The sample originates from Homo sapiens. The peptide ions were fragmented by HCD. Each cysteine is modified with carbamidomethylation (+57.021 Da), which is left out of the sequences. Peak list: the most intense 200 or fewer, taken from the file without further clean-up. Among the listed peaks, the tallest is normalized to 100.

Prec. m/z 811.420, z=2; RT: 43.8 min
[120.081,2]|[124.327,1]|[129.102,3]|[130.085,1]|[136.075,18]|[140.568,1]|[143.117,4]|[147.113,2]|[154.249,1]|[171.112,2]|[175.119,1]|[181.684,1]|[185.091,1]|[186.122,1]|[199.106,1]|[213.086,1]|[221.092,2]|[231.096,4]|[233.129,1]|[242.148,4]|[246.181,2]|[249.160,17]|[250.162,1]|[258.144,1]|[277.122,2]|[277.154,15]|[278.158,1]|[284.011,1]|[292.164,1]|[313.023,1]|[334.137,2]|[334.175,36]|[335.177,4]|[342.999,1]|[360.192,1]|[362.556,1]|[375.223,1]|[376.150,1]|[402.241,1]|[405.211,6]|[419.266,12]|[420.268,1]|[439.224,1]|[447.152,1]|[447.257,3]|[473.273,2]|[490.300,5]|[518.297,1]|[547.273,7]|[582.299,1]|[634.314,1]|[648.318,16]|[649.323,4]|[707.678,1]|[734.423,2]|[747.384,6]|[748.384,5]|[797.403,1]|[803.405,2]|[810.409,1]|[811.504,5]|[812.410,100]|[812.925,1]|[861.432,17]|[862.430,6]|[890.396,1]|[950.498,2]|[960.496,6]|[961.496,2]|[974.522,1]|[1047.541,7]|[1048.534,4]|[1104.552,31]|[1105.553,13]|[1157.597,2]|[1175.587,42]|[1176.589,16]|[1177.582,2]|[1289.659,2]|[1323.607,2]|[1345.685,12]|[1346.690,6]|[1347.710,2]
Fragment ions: {"1175.587": "y(12)", "334.175": "b(3)", "1104.552": "y(11)", "136.075": "Imm-Y", "249.160": "a(2)", "861.432": "y(8)", "1176.589": "y(12)+i", "648.318": "y(6)", "277.154": "b(2)", "1105.553": "y(11)+i", "419.266": "a(4)", "1345.685": "y(14)", "547.273": "y(5)", "1346.690": "y(14)+i", "862.430": "y(8)+i", "960.496": "y(9)", "747.384": "y(7)", "405.211": "internal-YGIA", "490.300": "a(5)", "748.384": "y(7)+i", "143.117": "internal-GI-CO", "649.323": "y(6)+i", "335.177": "b(3)+i", "242.148": "internal-GIA", "129.102": "y(1)-H2O", "447.257": "b(4)", "961.496": "y(9)+i", "147.113": "y(1)", "221.092": "internal-YG", "171.112": "internal-GI", "246.181": "y(2)", "974.522": "b(10)", "420.268": "a(4)+i", "250.162": "a(2)+i", "518.297": "b(5)", "375.223": "y(3)", "258.144": "internal-VTG", "278.158": "b(2)+i", "130.085": "y(1)-NH3"}
Proposed peptides:
- LYGIAGSVNVTGDEVK	0.99
Mods: none | Taxon: Homo sapiens | Precursor neutral mass: 1620.825 Da